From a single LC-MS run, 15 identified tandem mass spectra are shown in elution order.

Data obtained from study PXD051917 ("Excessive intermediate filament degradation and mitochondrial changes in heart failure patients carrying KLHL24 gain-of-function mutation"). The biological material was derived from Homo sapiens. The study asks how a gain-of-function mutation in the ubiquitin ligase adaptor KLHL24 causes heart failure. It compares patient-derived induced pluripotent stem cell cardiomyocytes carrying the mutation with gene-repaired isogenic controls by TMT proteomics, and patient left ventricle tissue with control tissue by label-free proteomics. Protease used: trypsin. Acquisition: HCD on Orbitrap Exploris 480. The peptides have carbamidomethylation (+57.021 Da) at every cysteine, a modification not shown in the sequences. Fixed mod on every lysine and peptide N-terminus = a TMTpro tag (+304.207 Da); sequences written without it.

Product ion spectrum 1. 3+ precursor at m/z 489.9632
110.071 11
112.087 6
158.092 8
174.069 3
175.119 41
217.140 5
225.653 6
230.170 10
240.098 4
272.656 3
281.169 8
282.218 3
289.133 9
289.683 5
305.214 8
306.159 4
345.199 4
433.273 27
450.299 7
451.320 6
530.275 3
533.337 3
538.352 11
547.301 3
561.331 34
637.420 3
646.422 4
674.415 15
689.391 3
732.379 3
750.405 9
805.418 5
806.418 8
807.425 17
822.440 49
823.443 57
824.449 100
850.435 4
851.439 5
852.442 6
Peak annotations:
y1: 451.320
y2: 538.352
y3: 637.420
b1: 433.273
b2: 561.331
b3: 689.391
a2: 533.337
tag ion: 305.214
Best match: QQQAAVSK
ID confidence: 99%
Modifications: only the fixed ones
Chemical formula: C51[13C]14H112N14[15N]4O19
Precursor mass error: -1.7 ppm
Backbone bonds with an ion: 6 of 7
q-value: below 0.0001
Protein: Syndetin (VPS50, Q96JG6)
Residues: 95-102
Taxon: Homo sapiens
Neutral mass: 1466.868 Da
Stretches of unproven order: none

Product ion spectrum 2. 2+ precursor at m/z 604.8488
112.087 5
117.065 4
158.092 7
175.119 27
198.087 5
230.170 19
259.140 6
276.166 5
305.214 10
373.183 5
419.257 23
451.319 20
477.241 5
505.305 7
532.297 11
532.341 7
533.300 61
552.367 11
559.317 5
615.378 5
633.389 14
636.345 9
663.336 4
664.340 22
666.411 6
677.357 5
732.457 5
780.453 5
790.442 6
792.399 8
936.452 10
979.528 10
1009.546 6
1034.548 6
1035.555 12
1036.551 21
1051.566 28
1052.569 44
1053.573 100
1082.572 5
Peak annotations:
y1: 175.119
y2: 276.166
y4: 477.241
y6: 677.357
y7: 790.442
b1: 419.257
b2: 532.341
b3: 633.389
b4: 732.457
y1-NH3: 158.092
y2-NH3: 259.140
y3-NH3: 373.183
b3-H2O: 615.378
immonium R-NH3: 112.087
tag ion: 305.214
Best match: NLTVSNTR
ID confidence: 99%
Modifications: only the fixed ones
Chemical formula: C44[13C]7H90N14[15N]2O17
Precursor mass error: -1.2 ppm
Backbone bonds with an ion: 6 of 7
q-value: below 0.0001
Protein: Ubiquitin conjugation factor E4 A (UBE4A, Q14139)
Residues: 204-211
Taxon: Homo sapiens
Neutral mass: 1207.683 Da
Stretches of unproven order: S5-N6

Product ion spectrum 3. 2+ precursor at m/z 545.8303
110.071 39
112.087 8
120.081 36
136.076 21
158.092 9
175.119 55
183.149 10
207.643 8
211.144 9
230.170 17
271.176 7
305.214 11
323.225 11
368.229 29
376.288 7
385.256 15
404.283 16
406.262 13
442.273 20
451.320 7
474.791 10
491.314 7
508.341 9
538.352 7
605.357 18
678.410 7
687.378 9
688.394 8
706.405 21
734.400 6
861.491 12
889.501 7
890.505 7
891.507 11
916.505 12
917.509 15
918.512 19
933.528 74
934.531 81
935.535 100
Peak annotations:
y1: 175.119
y3: 385.256
y6: 687.378
b1: 404.283
b2: 491.314
b3: 605.357
b4: 706.405
y1-NH3: 158.092
y2-NH3: 271.176
y3-NH3: 368.229
b4-H2O: 688.394
a1: 376.288
a4: 678.410
immonium R-NH3: 112.087
tag ion: 305.214
Best match: VSNTPLR
ID confidence: 99%
Modifications: only the fixed ones
Chemical formula: C41[13C]7H84N12[15N]2O14
Precursor mass error: -0.6 ppm
Backbone bonds with an ion: 5 of 6
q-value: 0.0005
Protein: Paralemmin-1 (PALM, O75781)
Residues: 151-157
Taxon: Homo sapiens
Neutral mass: 1089.646 Da
Stretches of unproven order: P5-L6

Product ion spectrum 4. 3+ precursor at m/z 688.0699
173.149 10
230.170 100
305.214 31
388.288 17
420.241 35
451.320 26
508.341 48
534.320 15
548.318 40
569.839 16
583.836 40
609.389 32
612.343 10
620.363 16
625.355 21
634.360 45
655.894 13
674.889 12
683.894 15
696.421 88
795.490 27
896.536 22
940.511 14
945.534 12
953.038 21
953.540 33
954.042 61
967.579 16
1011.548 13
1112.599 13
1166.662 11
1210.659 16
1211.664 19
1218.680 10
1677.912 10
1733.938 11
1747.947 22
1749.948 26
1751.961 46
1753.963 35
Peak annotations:
y1: 451.320
y2: 508.341
y3: 609.389
y4: 696.421
y5: 795.490
y6: 896.536
y7: 967.579
y9: 1210.659
b1: 420.241
b4(2+): 548.318
b5: 1166.662
b5(2+): 583.836
b6(2+): 634.360
b7(2+): 683.894
b6-H2O(2+): 625.355
b7-H2O(2+): 674.889
tag ion: 305.214
y9+i: 1211.664
Best match: DKNEATVSTGK
ID confidence: 99%
Modifications: only the fixed ones
Chemical formula: C70[13C]21H155N17[15N]6O29
Precursor mass error: -0.4 ppm
Backbone bonds with an ion: 9 of 10
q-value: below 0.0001
Protein: HBS1-like protein (HBS1L, Q9Y450)
Residues: 130-140
Taxon: Homo sapiens
Neutral mass: 2061.188 Da
Stretches of unproven order: N3-E4

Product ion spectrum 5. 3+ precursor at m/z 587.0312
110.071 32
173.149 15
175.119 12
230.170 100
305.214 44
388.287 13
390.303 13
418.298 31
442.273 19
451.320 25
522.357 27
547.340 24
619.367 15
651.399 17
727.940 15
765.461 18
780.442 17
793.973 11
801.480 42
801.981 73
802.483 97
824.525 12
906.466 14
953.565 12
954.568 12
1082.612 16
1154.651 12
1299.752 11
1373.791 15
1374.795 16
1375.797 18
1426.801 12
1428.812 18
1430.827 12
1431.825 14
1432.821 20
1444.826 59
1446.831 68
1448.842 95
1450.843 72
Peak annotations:
y1: 451.320
y2: 522.357
y3: 651.399
y4: 780.442
b1: 418.298
b2: 547.340
b5(2+): 619.367
a1: 390.303
tag ion: 305.214
Best match: LEKEEAK
ID confidence: 90%
Modifications: only the fixed ones
Chemical formula: C60[13C]21H138N12[15N]6O23
Precursor mass error: +0.5 ppm
Backbone bonds with an ion: 6 of 6
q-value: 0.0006
Protein: cAMP-dependent protein kinase type I-alpha regulatory subunit (PRKAR1A, P10644)
Residues: 57-63
Taxon: Homo sapiens
Neutral mass: 1758.072 Da
Stretches of unproven order: none

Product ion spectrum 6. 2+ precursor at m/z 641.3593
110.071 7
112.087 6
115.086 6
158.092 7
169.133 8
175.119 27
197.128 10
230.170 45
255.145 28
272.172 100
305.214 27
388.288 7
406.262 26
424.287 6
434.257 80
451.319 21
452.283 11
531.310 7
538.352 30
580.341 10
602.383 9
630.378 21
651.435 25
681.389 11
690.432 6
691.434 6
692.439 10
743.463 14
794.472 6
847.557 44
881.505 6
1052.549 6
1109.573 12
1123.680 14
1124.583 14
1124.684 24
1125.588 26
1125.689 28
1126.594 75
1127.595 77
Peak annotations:
y1: 175.119
y2: 272.172
b1: 452.283
b2: 580.341
b3: 681.389
b4: 794.472
b5: 881.505
y1-NH3: 158.092
y2-NH3: 255.145
a1: 424.287
immonium R-NH3: 112.087
tag ion: 305.214
Best match: FQTLSEPR
ID confidence: 99%
Modifications: only the fixed ones
Chemical formula: C51[13C]7H93N13[15N]2O17
Precursor mass error: -0.7 ppm
Backbone bonds with an ion: 7 of 7
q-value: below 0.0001
Protein: Obscurin (OBSCN, Q5VST9)
Residues: 6154-6161
Taxon: Homo sapiens
Neutral mass: 1280.704 Da
Stretches of unproven order: none

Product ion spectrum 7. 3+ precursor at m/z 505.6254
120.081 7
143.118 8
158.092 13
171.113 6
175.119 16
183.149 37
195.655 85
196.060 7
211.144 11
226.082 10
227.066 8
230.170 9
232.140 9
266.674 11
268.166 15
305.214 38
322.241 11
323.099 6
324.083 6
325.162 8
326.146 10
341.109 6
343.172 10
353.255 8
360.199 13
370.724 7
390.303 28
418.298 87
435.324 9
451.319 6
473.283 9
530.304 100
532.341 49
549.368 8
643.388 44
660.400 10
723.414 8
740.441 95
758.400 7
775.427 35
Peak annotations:
y1: 175.119
y2: 232.140
y3: 360.199
y4: 473.283
y5: 530.304
y6: 643.388
y7: 740.441
y7(2+): 370.724
b1: 418.298
b2: 532.341
b3: 660.400
b4: 775.427
y1-NH3: 158.092
y3-NH3: 343.172
y7-NH3: 723.414
b4-NH3: 758.400
a1: 390.303
internal LG-CO: 143.118
internal LG: 171.113
internal PL-CO: 183.149
internal PL: 211.144
internal PLG: 268.166
tag ion: 305.214
Best match: INQDPLGIQGR
ID confidence: 99%
Modifications: only the fixed ones
Chemical formula: C59[13C]7H112N18[15N]2O20
Precursor mass error: +0.4 ppm
Backbone bonds with an ion: 10 of 10
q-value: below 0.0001
Protein: Alpha-N-acetylgalactosaminidase (NAGA, P17050)
Residues: 305-315
Taxon: Homo sapiens
Neutral mass: 1513.854 Da
Stretches of unproven order: none

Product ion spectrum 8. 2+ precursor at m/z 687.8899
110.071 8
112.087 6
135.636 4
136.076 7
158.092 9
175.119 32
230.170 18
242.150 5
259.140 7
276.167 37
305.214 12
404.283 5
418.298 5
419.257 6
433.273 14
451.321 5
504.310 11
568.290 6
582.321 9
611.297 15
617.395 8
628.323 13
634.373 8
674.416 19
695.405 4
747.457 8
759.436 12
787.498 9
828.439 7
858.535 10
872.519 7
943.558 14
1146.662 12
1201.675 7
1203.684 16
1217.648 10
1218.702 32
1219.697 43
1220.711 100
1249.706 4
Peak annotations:
y1: 175.119
y5: 628.323
y7: 828.439
b1: 418.298
b3: 634.373
b4: 747.457
y1-NH3: 158.092
y5-NH3: 611.297
immonium R-NH3: 112.087
tag ion: 305.214
Best match: LESLPPQMR
ID confidence: 99%
Modifications: only the fixed ones
Chemical formula: C54[13C]7H104N14[15N]2O17S
Precursor mass error: -0.7 ppm
Backbone bonds with an ion: 5 of 8
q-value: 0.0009
Protein: Protein flightless-1 homolog (FLII, Q13045)
Residues: 163-171
Taxon: Homo sapiens
Neutral mass: 1373.765 Da
Stretches of unproven order: P5-M8
Likely co-fragmented peptide: QAIGIALETR, charge 2, m/z 688.42; its peaks: y2 276.167, b2 504.310, b3 617.395, b4 674.416, y7 759.436, b5 787.498, b6 858.535, y8 872.519, y9 943.558

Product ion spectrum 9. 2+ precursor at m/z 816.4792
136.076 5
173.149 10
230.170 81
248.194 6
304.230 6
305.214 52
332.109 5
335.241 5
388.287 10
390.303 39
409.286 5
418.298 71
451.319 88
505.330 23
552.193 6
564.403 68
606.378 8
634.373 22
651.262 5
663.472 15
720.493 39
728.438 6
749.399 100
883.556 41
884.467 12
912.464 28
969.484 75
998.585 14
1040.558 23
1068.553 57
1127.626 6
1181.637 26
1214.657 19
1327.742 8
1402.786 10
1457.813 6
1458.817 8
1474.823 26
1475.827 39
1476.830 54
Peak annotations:
y1: 451.319
y2: 564.403
y3: 663.472
y4: 720.493
y5: 883.556
y6: 998.585
y7: 1127.626
y8: 1214.657
b1: 418.298
b2: 505.330
b3: 634.373
b4: 749.399
b5: 912.464
b6: 969.484
b7: 1068.553
b8: 1181.637
a1: 390.303
a3: 606.378
a5: 884.467
a7: 1040.558
internal SED: 332.109
immonium Y: 136.076
tag ion: 305.214
Best match: LSEDYGVLK
ID confidence: 99%
Modifications: only the fixed ones
Chemical formula: C62[13C]14H124N12[15N]4O22
Precursor mass error: +0.7 ppm
Backbone bonds with an ion: 8 of 8
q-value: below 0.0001
Protein: Peroxiredoxin-2 (PRDX2, P32119)
Residues: 111-119
Taxon: Homo sapiens
Neutral mass: 1630.944 Da
Stretches of unproven order: none

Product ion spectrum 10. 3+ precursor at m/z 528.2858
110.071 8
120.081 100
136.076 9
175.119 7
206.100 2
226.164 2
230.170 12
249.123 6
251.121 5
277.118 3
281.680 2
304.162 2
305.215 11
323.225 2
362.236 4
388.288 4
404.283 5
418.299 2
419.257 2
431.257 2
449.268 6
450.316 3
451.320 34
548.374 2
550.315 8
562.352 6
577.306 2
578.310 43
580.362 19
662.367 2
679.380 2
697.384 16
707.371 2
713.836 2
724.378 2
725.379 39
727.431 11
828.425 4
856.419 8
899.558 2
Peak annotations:
y1: 451.320
y1(2+): 226.164
y2: 580.362
y3: 727.431
b1: 362.236
b2: 449.268
b3: 578.310
b4: 725.379
b5: 856.419
y2-H2O: 562.352
y2-H2O(2+): 281.680
b2-H2O: 431.257
b4-H2O: 707.371
a3: 550.315
a4: 697.384
a5: 828.425
internal EF-CO: 249.123
internal EF: 277.118
immonium F: 120.081
tag ion: 305.215
Best match: GSEFMFEK
ID confidence: 99%
Modifications: only the fixed ones
Chemical formula: C60[13C]14H113N11[15N]4O20S
Precursor mass error: -0.2 ppm
Backbone bonds with an ion: 7 of 7
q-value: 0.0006
Protein: RRP12-like protein (RRP12, Q5JTH9)
Residues: 266-273
Taxon: Homo sapiens
Neutral mass: 1581.836 Da
Stretches of unproven order: none

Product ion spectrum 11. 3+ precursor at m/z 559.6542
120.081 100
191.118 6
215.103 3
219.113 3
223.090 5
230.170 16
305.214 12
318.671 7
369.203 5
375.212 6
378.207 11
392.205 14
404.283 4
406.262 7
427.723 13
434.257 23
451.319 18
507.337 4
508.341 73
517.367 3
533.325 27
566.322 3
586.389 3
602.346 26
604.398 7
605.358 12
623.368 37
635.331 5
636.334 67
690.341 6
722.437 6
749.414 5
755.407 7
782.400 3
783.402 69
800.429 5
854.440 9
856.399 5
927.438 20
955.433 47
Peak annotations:
y6: 690.341
b1: 404.283
b2: 517.367
b3: 604.398
b3-H2O: 586.389
tag ion: 305.214
Best match: VLSINGVDVTEAR
ID confidence: 90%
Modifications: only the fixed ones
Chemical formula: C66[13C]7H126N18[15N]2O24
Precursor mass error: -1.3 ppm
Backbone bonds with an ion: 4 of 12
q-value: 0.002
Protein: Protein scribble homolog (SCRIB, Q14160)
Residues: 915-927
Taxon: Homo sapiens
Neutral mass: 1675.941 Da
Stretches of unproven order: I4-V7, D8-R13

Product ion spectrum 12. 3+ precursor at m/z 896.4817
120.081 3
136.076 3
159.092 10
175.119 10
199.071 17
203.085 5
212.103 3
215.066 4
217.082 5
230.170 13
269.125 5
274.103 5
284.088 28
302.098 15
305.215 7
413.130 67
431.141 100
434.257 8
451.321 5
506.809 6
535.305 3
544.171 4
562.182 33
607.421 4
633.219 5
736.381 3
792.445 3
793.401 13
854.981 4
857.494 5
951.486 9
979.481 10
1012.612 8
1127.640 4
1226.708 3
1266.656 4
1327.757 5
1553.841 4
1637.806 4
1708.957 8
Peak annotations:
y1: 175.119
y2: 607.421
y5: 1012.612
y5(2+): 506.809
y6: 1127.640
y7: 1226.708
y8: 1327.757
y12: 1708.957
y12(2+): 854.981
b1: 434.257
b2: 535.305
b5: 736.381
b6: 793.401
b7: 979.481
a7: 951.486
internal PNG: 269.125
immonium Y: 136.076
immonium W: 159.092
tag ion: 305.215
Best match: ETGSGGWPNGLTVDYLEKR
ID confidence: 99%
Modifications: only the fixed ones
Chemical formula: C107[13C]14H189N27[15N]4O37
Precursor mass error: +0.8 ppm
Backbone bonds with an ion: 11 of 18
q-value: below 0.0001
Protein: Prolow-density lipoprotein receptor-related protein 1 (LRP1, Q07954)
Residues: 1429-1447
Taxon: Homo sapiens
Neutral mass: 2686.423 Da
Stretches of unproven order: G3-G5, P8-L11, Y15-E17

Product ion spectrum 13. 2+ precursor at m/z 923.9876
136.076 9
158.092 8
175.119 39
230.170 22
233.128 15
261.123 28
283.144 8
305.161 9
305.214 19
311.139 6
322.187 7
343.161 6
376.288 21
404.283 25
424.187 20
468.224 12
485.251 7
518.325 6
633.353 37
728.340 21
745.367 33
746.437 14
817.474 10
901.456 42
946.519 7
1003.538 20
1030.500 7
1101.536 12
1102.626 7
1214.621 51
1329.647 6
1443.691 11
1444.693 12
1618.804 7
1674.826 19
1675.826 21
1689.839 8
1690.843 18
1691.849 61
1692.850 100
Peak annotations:
y1: 175.119
y2: 322.187
y3: 485.251
y5: 745.367
y7: 901.456
y8: 1030.500
y9: 1101.536
y10: 1214.621
y11: 1329.647
y12: 1443.691
b1: 404.283
b2: 518.325
b3: 633.353
b4: 746.437
b5: 817.474
b6: 946.519
b7: 1003.538
y1-NH3: 158.092
y2-NH3: 305.161
y3-NH3: 468.224
y5-NH3: 728.340
a1: 376.288
internal PY-CO: 233.128
internal PY: 261.123
internal YF-CO: 283.144
internal YF: 311.139
internal NDL: 343.161
internal PYY: 424.187
immonium Y: 136.076
tag ion: 305.214
y12+i: 1444.693
Best match: VNDLAEGVPYYFR
ID confidence: 99%
Modifications: only the fixed ones
Chemical formula: C80[13C]7H128N18[15N]2O24
Precursor mass error: +1.1 ppm
Backbone bonds with an ion: 11 of 12
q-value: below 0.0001
Protein: Titin (TTN, Q8WZ42)
Residues: 29436-29448
Taxon: Homo sapiens
Neutral mass: 1845.961 Da
Stretches of unproven order: P9-Y10

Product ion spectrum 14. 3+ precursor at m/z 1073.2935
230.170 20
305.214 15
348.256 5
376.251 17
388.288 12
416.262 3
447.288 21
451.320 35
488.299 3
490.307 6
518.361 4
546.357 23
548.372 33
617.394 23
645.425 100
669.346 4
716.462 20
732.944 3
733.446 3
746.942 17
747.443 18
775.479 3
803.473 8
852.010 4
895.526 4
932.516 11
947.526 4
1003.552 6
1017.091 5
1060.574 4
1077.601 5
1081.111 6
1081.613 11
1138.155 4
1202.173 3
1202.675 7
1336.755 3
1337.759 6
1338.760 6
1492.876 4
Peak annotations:
y1: 451.320
y2: 548.372
y3: 645.425
y4: 716.462
y19(2+): 1336.755
b1: 376.251
b2: 447.288
b3: 546.357
b4: 617.394
b5: 803.473
b6: 932.516
b7: 1003.552
b8: 1060.574
b9: 1492.876
b9(2+): 746.942
b11(2+): 852.010
b12(2+): 895.526
b15(2+): 1081.111
b17(2+): 1202.173
a1: 348.256
a3: 518.361
a5: 775.479
internal PLSIEE: 669.346
tag ion: 305.214
b9(2+)+i: 747.443
b15(2+)+i: 1081.613
b17(2+)+i: 1202.675
Best match: AAVAWEAGKPLSIEEIEVAPPK
ID confidence: 99%
Modifications: only the fixed ones
Chemical formula: C130[13C]21H244N28[15N]6O41
Precursor mass error: +0.2 ppm
Backbone bonds with an ion: 17 of 21
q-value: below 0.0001
Protein: Alcohol dehydrogenase class-3 (ADH5, P11766)
Residues: 10-31
Taxon: Homo sapiens
Neutral mass: 3216.859 Da
Stretches of unproven order: P10-L11, I13-E15, I16-E17

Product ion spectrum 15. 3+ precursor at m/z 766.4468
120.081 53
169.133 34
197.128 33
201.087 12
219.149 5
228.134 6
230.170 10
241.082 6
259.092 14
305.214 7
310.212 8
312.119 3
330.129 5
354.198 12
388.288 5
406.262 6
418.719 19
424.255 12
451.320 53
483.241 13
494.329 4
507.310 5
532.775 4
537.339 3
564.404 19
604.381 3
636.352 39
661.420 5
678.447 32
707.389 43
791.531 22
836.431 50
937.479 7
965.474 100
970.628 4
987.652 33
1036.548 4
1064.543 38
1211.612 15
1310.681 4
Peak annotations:
y1: 451.320
y2: 564.404
y3: 678.447
y4: 791.531
y6: 987.652
y6(2+): 494.329
b1: 406.262
b2: 507.310
b3: 636.352
b4: 707.389
b5: 836.431
b6: 965.474
b7: 1064.543
b8: 1211.612
b9: 1310.681
y3-NH3: 661.420
y6-NH3: 970.628
a6: 937.479
a7: 1036.548
internal VP-CO: 169.133
internal VP: 197.128
internal EA: 201.087
internal LN: 228.134
internal EE-H2O: 241.082
internal EE: 259.092
internal PVL: 310.212
internal EAE-H2O: 312.119
internal EAE: 330.129
internal PVLN: 424.255
internal PVLNI: 537.339
immonium F: 120.081
tag ion: 305.214
Best match: TTEAEEVFVPVLNIK
ID confidence: 99%
Modifications: only the fixed ones
Chemical formula: C93[13C]14H175N19[15N]4O31
Precursor mass error: +0.4 ppm
Backbone bonds with an ion: 13 of 14
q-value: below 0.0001
Protein: Exopolyphosphatase PRUNE1 (PRUNE1, Q86TP1)
Residues: 45-59
Taxon: Homo sapiens
Neutral mass: 2296.319 Da
Stretches of unproven order: P10-V11